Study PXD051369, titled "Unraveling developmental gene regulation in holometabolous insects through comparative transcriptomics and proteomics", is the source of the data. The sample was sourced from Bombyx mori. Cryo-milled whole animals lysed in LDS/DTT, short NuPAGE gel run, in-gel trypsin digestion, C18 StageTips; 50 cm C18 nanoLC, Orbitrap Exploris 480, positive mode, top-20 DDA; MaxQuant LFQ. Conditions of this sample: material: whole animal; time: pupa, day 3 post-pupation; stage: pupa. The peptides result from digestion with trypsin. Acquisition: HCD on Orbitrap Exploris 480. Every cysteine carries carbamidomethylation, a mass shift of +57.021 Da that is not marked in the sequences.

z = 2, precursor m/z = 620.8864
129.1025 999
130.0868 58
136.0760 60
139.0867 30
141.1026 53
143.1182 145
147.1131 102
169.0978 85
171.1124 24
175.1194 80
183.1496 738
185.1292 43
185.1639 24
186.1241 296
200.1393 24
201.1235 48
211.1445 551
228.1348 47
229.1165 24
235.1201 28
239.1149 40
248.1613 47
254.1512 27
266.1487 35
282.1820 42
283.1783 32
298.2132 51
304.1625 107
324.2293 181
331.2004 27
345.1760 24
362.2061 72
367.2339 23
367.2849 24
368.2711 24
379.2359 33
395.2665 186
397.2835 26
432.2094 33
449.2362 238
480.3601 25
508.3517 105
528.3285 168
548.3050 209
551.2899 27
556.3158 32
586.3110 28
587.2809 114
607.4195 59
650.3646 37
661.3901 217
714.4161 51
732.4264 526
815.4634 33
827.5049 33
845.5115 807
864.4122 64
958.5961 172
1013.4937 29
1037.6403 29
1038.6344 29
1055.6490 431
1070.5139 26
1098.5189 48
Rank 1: GKPIIALVSNTK 0.99
Modifications: none
Chemical formula: C56H101N15O16
Mass error: +2.6 ppm
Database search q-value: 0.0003
Organism: Bombyx mori
Annotated peaks: 129.1025 y1-H2O, 130.0868 y1-NH3, 147.1131 y1, 169.0978 b2-NH3, 183.1496 internal-PI-CO, 185.1292 internal-IA, 186.1241 b2, 211.1445 internal-PI, 248.1613 y2, 266.1487 b3-NH3, 282.1820 b6-NH3(2+), 283.1783 b3, 298.2132 internal-IIA, 324.2293 internal-PII, 331.2004 y6(2+), 345.1760 y3-NH3, 362.2061 y3, 379.2359 b4-NH3, 395.2665 internal-PIIA, 397.2835 internal-IALV, 432.2094 y4-NH3, 449.2362 y4, 508.3517 internal-PIIAL, 528.3285 y10(2+), 548.3050 y5, 607.4195 internal-PIIALV, 661.3901 y6, 714.4161 y7-H2O, 732.4264 y7, 827.5049 y8-H2O, 845.5115 y8, 958.5961 y9, 1037.6403 y10-H2O, 1038.6344 y10-H2O 13C, 1055.6490 y10